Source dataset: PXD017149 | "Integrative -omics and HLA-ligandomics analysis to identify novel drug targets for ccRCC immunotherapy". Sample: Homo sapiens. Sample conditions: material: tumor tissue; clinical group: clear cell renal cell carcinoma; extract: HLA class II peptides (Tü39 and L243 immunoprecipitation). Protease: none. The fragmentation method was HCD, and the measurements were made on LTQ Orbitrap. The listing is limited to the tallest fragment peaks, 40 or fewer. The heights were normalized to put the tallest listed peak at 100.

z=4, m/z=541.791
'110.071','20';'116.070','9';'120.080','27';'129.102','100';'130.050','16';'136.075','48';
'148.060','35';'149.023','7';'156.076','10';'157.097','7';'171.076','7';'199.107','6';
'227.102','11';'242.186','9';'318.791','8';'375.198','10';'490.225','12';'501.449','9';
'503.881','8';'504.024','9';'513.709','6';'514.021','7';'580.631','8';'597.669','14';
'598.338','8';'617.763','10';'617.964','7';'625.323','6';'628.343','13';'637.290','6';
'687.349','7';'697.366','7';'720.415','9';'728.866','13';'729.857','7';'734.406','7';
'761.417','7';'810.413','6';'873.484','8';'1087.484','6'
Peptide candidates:
1) GVIKVFNDMKVRKSSTPEE [weak, 60%]
Observed mass: 2163.135 Da
Ion assignments: {"148.060": "y1", "157.097": "b2", "873.484": "b8", "597.669": "b16^3+", "130.050": "y1-H2O", "129.102": "a2", "242.186": "a3", "199.107": "internal TP", "227.102": "internal PE", "120.080": "F immonium"}